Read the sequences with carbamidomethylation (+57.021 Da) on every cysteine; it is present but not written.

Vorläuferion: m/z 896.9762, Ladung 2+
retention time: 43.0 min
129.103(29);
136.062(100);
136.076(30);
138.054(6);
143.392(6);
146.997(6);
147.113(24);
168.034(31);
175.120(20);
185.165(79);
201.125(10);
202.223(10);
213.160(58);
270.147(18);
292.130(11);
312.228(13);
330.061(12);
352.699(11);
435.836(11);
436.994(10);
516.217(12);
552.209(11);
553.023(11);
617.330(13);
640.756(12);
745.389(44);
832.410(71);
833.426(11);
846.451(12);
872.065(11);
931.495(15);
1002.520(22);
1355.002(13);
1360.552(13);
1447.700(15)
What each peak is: 129.10 y1-H2O; 136.08 Imm-Y; 147.11 y1; 185.17 a2; 213.16 b2; 292.13 internal YQ; 312.23 b3; 617.33 y6; 745.39 y8; 832.41 y9; 931.50 y10; 1002.52 y11
Proposed sequence: VIVSTYQAVSGAGNEAVK, 0.90
Error: +0.7 ppm
Intensity explained: 53%
Cleavages seen: 8 of 17
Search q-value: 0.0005
Order taken from the database: V1-I2, S4-Q7, G11-A12, G13-V17

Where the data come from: Recorded for this sample: organism: Bacillus sp. The enzyme used for digestion was trypsin.